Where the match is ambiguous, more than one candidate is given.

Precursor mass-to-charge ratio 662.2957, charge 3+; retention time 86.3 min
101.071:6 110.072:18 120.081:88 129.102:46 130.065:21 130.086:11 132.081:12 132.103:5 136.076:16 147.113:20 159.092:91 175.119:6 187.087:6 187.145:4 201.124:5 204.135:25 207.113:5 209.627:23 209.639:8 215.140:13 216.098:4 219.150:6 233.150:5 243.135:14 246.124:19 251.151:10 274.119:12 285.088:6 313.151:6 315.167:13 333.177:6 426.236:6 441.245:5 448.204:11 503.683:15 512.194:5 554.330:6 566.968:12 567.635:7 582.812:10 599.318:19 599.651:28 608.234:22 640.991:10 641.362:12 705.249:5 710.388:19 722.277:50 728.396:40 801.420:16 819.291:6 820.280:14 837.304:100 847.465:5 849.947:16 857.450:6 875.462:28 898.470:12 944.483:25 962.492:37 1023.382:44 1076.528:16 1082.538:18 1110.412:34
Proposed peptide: KPSQLSSFSWDNC[Carbamidomethyl]DEGK (prob. 99%)
Molecular formula: C84H125N23O31S; Monoisotopic mass: 1983.8633 Da; Precursor mass error: +1.0 ppm
Identified fragments:
101.071 imm Q
120.081 imm F
129.102 y_1-H2O
130.086 y_1-NH3
147.113 y_1
159.092 imm W
201.124 int(LS)
204.135 y_2
216.098 int(SQ)
246.124 int(SW-CO)
274.119 int(SW)
313.151 int(PSQ)
315.167 y_3-H2O
333.177 y_3
426.236 int(PSQL)
441.245 b_4
448.204 y_4
503.683 y_8-NH3(2+)
512.194 y_8(2+)
554.330 b_5
608.234 y_5
641.362 b_6
705.249 y_6-NH3
710.388 b_7-H2O
722.277 y_6
728.396 b_7
819.291 y_7-H2O
820.280 y_7-NH3
837.304 y_7
847.465 a_8
857.450 b_8-H2O
875.462 b_8
944.483 b_9-H2O
962.492 b_9
1023.382 y_8
1110.412 y_9

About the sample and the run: Species of origin: Homo sapiens. The sample: material: stimulated saliva; extract: LysC and trypsin digest; method: nano-LC C18 reversed phase, Q Exactive HF, top12 DDA HCD. Peptides were produced with trypsin as the protease. The spectra were recorded with HCD fragmentation.